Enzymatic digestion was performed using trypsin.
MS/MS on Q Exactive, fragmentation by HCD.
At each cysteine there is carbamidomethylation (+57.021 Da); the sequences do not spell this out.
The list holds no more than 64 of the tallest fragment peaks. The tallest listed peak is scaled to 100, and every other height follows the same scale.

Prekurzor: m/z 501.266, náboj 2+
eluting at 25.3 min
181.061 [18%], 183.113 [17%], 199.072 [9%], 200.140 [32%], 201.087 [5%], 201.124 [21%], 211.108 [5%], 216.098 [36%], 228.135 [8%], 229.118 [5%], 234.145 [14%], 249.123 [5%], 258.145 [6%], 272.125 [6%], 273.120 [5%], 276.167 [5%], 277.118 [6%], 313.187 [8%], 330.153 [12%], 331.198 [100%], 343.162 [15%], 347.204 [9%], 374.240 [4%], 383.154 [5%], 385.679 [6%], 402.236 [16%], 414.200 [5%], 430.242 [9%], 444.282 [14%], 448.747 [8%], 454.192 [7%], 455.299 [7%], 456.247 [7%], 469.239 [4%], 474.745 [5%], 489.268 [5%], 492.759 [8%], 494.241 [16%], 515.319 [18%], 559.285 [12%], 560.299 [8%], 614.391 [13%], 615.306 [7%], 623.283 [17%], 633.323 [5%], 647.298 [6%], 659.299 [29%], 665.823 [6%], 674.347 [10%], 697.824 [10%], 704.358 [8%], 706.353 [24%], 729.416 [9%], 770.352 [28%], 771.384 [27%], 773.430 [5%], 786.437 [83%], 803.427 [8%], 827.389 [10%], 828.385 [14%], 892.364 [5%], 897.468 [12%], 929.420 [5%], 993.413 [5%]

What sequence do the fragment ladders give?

The precursor at m/z 501.266, charge 2+, has a neutral mass of 1000.517 Da.

The y ladder begins at 19.018 (water plus a proton) and is read from the C-terminus:
y2 234.145: +215.127 = perhaps K + S (order unknown)
y3 331.198: +97.053 = P
y4 444.282: +113.084 = L/I
y5 515.319: +71.037 = A
y6 614.391: +99.072 = V
y7 729.416: +115.025 = D
y8 786.437: +57.021 = G
Whole peptide (MH+) minus the last y ion: 215.09 = perhaps N + T, or Q + S (order unknown)

For the b series, read from the N-terminus and start from a proton (1.007):
b2 216.098: +215.091 = perhaps N + T, or Q + S (order unknown)
b3 273.120: +57.022 = G

Together the steps give {215.091}GDVALP{215.127}, with each open stretch written as its mass. Read L as L or I.

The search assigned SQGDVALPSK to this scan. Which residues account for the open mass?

215.091: SQ, 215.091 by calculation
215.127: SK, 215.127 by calculation
The peptide's calculated mass is 1000.519 Da.

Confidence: firm, 99%
Labelled peaks: 199.072 [b(2)-NH3]; 216.098 [b(2)]; 234.145 [y(2)]; 272.125 [int GDV]; 273.120 [b(3)]; 313.187 [y(3)-H2O]; 331.198 [y(3)]; 343.162 [int GDVA]; 444.282 [y(4)]; 448.747 [y(9)-H2O 2+]; 492.759 [precursor-NH3 2+]; 515.319 [y(5)]; 614.391 [y(6)]; 729.416 [y(7)]; 786.437 [y(8)]; 897.468 [y(9)-NH3]
Apparently also in the isolation window: EVFEM(+15.99)ATR/2 at m/z 499.73, with 229.118 [b(2)]; 276.167 [y(2)]; 347.204 [y(3)]; 494.241 [y(4)]; 623.283 [y(5)]; 770.352 [y(6)]